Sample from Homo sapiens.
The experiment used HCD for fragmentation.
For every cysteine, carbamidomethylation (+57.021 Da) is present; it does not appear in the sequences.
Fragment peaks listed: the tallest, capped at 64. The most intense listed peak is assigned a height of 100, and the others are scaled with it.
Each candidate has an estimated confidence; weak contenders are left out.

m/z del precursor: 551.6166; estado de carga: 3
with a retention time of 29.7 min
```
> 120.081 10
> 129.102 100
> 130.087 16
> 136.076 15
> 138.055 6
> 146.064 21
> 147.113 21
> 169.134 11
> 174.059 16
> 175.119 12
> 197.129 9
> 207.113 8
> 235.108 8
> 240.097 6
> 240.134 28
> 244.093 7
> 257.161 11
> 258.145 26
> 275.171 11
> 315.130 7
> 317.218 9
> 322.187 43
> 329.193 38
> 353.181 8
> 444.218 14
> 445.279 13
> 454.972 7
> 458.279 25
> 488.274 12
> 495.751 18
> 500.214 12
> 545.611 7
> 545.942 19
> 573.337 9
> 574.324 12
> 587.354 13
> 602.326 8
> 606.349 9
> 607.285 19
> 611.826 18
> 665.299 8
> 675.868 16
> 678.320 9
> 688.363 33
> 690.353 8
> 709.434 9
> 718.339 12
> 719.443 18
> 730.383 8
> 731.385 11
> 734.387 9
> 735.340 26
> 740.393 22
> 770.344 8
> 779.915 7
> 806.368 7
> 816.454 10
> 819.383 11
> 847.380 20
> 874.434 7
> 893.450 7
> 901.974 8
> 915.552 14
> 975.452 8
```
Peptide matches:
1) [Acetyl]-MEKSFATKNEAVQK [high]
Chemical formula: C71H117N19O24S | Theoretical neutral mass: 1651.8240 Da | Error: +2.4 ppm | Explained intensity: 45% | Bond coverage: 10 of 13 | Protein: DNA excision repair protein ERCC-6-like (ERCC6L, Q2NKX8) | Protein positions: 832-845 | Protein's organism: Homo sapiens | Observed mass: 1651.828 Da | Residues whose order the peaks leave open: S4-F5, A6-T7, A11-V12
Fragment matches: 129.102 -> y1-H2O+ | 688.363 -> y6+ | 258.145 -> y2-NH3+ | 740.393 -> y13++ | 146.064 -> a1+ | 147.113 -> y1+ | 545.942 -> p-NH3+++ | 611.826 -> y11++ | 675.868 -> y12++ | 174.059 -> b1+ | 130.087 -> y1-NH3+ | 445.279 -> y4+ | 500.214 -> b4-H2O+ | 574.324 -> y5+ | 819.383 -> b7-H2O+ | 275.171 -> y2+ | 731.385 -> y13-H2O++ | 257.161 -> y2-H2O+ | 120.081 -> Imm-F | 816.454 -> y7+ | 665.299 -> b5+ | 315.130 -> internal NEA | 545.611 -> p-H2O+++